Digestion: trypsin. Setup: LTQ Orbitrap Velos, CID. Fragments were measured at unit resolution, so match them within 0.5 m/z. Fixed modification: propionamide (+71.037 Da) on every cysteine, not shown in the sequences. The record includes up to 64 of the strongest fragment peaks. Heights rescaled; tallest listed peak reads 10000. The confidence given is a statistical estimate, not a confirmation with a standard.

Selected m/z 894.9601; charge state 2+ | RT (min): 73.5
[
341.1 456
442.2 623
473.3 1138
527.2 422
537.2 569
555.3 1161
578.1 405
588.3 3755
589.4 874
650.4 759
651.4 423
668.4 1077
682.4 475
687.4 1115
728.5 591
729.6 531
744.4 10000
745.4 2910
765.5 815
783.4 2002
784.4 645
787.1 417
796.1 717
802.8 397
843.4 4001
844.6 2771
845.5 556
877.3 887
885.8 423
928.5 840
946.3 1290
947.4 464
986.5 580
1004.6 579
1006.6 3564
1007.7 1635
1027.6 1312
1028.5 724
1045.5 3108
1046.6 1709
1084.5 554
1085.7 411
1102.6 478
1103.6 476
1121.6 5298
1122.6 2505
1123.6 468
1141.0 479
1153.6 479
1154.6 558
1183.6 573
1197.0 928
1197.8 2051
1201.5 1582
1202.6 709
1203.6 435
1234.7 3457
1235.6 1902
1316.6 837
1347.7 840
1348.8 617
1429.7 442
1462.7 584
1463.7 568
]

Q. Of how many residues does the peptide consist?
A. Residue count: 16.

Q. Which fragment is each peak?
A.
y4 473.3
y5 +D 588.3
y6 +V 687.4
y7 +G 744.4
y8 +V 843.4
y9 +Y 1006.6
y10 +D 1121.6
y11 +L 1234.7
y12 +L 1347.7
y13 +D 1462.7
y14++ +Q 796.1
b4 442.2
b5 +L 555.3
b6 +L 668.4
b7 +D 783.4
b9 +YV 1045.5
b10 +G 1102.6
b11 +V 1201.5
b12 +D 1316.6
b13 +I 1429.7
b5-H2O 537.2
b6-H2O 650.4
b7-H2O 765.5
b8-H2O 928.5
b9-H2O 1027.6
b10-H2O 1084.5
b11-H2O 1183.6
a5 527.2
y5 isotope 589.4
y7 isotope 745.4
b7 isotope 784.4
y9 isotope 1007.7
b9 isotope 1046.6
b10-H2O isotope 1085.7
y10 isotope 1122.6
b11 isotope 1202.6
y11 isotope 1235.6
y12 isotope 1348.8
y13 isotope 1463.7

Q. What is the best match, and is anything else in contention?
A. TPQDLLDYVGVDIQGR
Confidence in the match: 0.99

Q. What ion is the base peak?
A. It is y7 at m/z 744.4: the last 7 residues (GVDIQGR), charge 1+.

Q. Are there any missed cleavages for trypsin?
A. No missed cleavages.

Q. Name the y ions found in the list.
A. y4, y5, y6, y7, y8, y9, y10, y11, y12, y13 and y14.